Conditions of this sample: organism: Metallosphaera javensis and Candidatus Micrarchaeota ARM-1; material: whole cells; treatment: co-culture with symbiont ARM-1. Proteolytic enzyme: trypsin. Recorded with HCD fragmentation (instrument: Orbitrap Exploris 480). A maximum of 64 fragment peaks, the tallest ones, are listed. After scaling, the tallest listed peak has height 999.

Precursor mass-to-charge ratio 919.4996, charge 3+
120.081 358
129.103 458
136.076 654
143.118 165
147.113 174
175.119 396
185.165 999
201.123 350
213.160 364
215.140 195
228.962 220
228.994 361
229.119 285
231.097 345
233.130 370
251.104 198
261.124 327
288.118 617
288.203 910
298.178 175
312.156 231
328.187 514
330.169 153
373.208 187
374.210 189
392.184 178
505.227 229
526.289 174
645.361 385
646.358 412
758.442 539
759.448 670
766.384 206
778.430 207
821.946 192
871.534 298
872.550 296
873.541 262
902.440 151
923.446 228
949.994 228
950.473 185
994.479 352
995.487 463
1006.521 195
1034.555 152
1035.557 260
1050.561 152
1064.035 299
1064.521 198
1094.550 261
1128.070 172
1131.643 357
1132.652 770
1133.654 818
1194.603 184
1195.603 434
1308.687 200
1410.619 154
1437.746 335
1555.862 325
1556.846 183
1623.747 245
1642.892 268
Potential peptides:
- EVTLTIAMAAISPLIEDKNHYISVK, fairly high, 90%
Formula: C124H206N30O38S
Theoretical neutral mass: 2755.4830 Da
Precursor mass error: -2.2 ppm
Marked peaks:
120.081 358 unknown
129.103 458 y1-H2O
136.076 654 Y immonium
143.118 165 unknown
147.113 174 y1
175.119 396 unknown
185.165 999 unknown
201.123 350 a2
213.160 364 unknown
215.140 195 y4-NH3 2+
228.962 220 unknown
228.994 361 unknown
229.119 285 b2
231.097 345 unknown
233.130 370 unknown
251.104 198 unknown
261.124 327 unknown
288.118 617 unknown
288.203 910 unknown
298.178 175 unknown
312.156 231 b3-H2O
328.187 514 unknown
330.169 153 b3
373.208 187 unknown
374.210 189 unknown
392.184 178 unknown
505.227 229 unknown
526.289 174 b5-H2O
645.361 385 unknown
646.358 412 unknown
758.442 539 unknown
759.448 670 unknown
766.384 206 unknown
778.430 207 y13 2+
821.946 192 y14 2+
871.534 298 unknown
872.550 296 unknown
873.541 262 unknown
902.440 151 unknown
923.446 228 unknown
949.994 228 unknown
950.473 185 unknown
994.479 352 unknown
995.487 463 unknown
1006.521 195 y18-NH3 2+
1034.555 152 unknown
1035.557 260 unknown
1050.561 152 y19 2+
1064.035 299 unknown
1064.521 198 unknown
1094.550 261 unknown
1128.070 172 unknown
1131.643 357 unknown
1132.652 770 unknown
1133.654 818 unknown
1194.603 184 unknown
1195.603 434 unknown
1308.687 200 unknown
1410.619 154 unknown
1437.746 335 unknown
1555.862 325 y13
1556.846 183 unknown
1623.747 245 unknown
1642.892 268 y14